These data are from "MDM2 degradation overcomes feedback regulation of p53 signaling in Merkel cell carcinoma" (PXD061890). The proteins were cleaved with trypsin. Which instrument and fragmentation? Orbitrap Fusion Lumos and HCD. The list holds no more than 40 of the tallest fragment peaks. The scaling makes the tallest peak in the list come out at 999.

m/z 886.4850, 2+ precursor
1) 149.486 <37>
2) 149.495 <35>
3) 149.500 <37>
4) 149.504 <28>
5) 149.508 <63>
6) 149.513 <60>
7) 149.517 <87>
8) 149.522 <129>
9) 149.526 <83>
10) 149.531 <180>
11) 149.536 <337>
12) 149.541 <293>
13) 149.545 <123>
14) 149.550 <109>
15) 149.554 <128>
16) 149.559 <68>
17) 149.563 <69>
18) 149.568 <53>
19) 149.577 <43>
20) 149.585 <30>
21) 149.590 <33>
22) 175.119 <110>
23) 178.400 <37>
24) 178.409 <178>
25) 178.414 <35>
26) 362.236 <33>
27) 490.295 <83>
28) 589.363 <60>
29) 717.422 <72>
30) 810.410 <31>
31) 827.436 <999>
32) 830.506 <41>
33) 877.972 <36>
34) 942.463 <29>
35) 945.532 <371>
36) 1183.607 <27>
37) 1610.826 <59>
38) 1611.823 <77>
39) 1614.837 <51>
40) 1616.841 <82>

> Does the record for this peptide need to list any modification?
Yes, the peptide has a TMTpro tag on the N-terminus.

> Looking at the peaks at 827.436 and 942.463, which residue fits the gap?
Gap 115.027: aspartate (D), residue mass 115.027.

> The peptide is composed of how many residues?
The peptide is 13 residues long.

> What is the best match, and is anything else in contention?
[+304.2071]-GQVQLDPQALQDR
Certainty: very strong

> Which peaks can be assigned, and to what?
827.436 [y7], 945.532 [b6], 175.119 [y1], 490.295 [b2], 717.422 [b4], 589.363 [b3], 830.506 [b5], 877.972 [prec-NH3²⁺], 362.236 [b1], 810.410 [y7-NH3], 942.463 [y8], 1183.607 [y10]

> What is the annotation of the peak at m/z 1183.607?
The peak at m/z 1183.607 is assigned to y10, which represents the last 10 residues (QLDPQALQDR), charge 1+.

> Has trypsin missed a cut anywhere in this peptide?
Missed cleavages: none.

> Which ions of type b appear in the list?
b1, b2, b3, b4, b5 and b6.

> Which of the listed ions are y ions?
y1, y7, y8 and y10.